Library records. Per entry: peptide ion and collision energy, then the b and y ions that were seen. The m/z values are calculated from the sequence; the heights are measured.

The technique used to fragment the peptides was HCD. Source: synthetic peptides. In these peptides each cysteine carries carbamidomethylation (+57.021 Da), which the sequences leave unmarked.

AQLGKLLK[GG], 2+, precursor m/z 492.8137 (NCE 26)
x=200.103 y=709 [b2]; x=261.156 y=260 [y1]; x=313.187 y=100 [b3]
x=374.240 y=100 [y2]; x=393.266 y=20 [y6 2+]; x=457.295 y=40 [y7 2+]
x=487.324 y=60 [y3]; x=498.303 y=20 [b5]; x=611.388 y=50 [b6]
x=615.419 y=60 [y4]; x=672.440 y=500 [y5]; x=724.472 y=120 [b7]
x=785.524 y=999 [y6]

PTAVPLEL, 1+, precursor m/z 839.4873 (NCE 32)
x=199.108 y=110 [b2]; x=261.145 y=130 [y2]; x=270.145 y=839 [b3]
x=369.213 y=410 [b4]; x=374.229 y=70 [y3]; x=466.266 y=50 [b5]
x=471.281 y=999 [y4]; x=570.350 y=60 [y5]; x=579.350 y=40 [b6]
x=708.393 y=50 [b7]

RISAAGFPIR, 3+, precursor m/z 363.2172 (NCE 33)
x=175.119 y=440 [y1]; x=193.132 y=190 [y3 2+]; x=270.192 y=20 [b2]
x=288.203 y=200 [y2]; x=357.224 y=70 [b3]; x=385.256 y=999 [y3]
x=428.262 y=380 [b4]; x=499.299 y=150 [b5]; x=532.324 y=60 [y4]
x=556.320 y=869 [b6]; x=589.346 y=200 [y5]; x=660.383 y=20 [y6]
x=703.389 y=20 [b7]

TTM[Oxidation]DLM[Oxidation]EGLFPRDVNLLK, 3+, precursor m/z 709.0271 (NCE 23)
x=203.103 y=333 [b2]; x=551.324 y=166 [y9 2+]; x=636.377 y=166 [y11 2+]
x=700.898 y=166 [y12 2+]; x=774.416 y=416 [y13 2+]; x=830.958 y=250 [y14 2+]
x=888.472 y=666 [y15 2+]; x=961.989 y=999 [y16 2+]